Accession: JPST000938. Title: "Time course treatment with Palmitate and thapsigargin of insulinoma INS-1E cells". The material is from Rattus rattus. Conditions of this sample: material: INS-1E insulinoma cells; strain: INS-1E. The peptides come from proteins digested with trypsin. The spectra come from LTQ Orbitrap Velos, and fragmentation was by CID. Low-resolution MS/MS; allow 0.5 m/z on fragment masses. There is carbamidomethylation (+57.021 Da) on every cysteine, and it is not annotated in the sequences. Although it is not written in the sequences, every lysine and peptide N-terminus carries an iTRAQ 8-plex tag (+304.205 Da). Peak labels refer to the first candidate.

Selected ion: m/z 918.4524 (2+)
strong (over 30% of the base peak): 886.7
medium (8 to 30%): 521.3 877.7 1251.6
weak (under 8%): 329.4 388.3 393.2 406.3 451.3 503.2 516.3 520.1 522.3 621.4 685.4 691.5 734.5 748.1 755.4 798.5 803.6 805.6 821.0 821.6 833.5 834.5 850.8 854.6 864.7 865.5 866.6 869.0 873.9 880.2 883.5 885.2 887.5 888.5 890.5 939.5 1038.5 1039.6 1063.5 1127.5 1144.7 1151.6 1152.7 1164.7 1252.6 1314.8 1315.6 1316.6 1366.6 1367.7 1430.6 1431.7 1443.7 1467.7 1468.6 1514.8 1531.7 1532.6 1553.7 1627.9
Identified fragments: 393.2 -> y3, 521.3 -> b2, 939.5 -> b6, 1038.5 -> b7, 1039.6 -> b7 iso1, 1151.6 -> b8, 1152.7 -> b8 iso1, 1315.6 -> y11, 1316.6 -> y11 iso1, 1443.7 -> b10
Candidate peptides:
1) TDSTTEVIYEAM(+15.99)R: fairly high
Monoisotopic mass: 1834.8925 Da; Mass error: -1.3 ppm; Share of listed intensity explained: 14%; Bonds covered: 5 of 12; Source protein: DCC-interacting protein 13-beta (Appl2, B4F779); Residues: 504-516; Measured neutral mass: 1834.890 Da